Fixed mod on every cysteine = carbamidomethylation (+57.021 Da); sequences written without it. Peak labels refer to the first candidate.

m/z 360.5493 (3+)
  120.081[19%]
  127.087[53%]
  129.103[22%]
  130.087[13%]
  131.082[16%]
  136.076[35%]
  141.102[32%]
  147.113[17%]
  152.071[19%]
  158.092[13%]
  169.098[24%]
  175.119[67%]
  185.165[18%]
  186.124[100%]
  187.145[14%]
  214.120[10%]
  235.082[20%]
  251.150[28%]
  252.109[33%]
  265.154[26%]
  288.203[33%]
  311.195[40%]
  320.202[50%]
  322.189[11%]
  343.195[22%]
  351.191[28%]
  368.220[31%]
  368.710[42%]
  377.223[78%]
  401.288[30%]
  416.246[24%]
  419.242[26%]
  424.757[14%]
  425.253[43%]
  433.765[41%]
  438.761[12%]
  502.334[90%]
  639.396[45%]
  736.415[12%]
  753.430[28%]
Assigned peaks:
ion	m/z
y1-NH3	158.09
y1	175.12
a2	186.12
b2	214.12
internal-NH	252.11
y2	288.20
y5-H2O^2+	311.20
y5^2+	320.20
y6-H2O^2+	368.22
y6-NH3^2+	368.71
y6^2+	377.22
y3	401.29
y7-H2O^2+	424.76
y7-NH3^2+	425.25
y7^2+	433.77
y4	502.33
y5	639.40
y6-NH3	736.42
y6	753.43
Assignment: NVINHTLLR
ID confidence: 99%
Modified residues: none
Monoisotopic mass: 1078.6247 Da
Error: +1.2 ppm
Cleavages seen: 7 of 8
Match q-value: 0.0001
Residues the ladder does not order: N1-V2

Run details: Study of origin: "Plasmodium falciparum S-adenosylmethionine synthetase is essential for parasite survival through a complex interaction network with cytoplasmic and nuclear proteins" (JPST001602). Digestion protease: trypsin. Method used for fragmentation: HCD.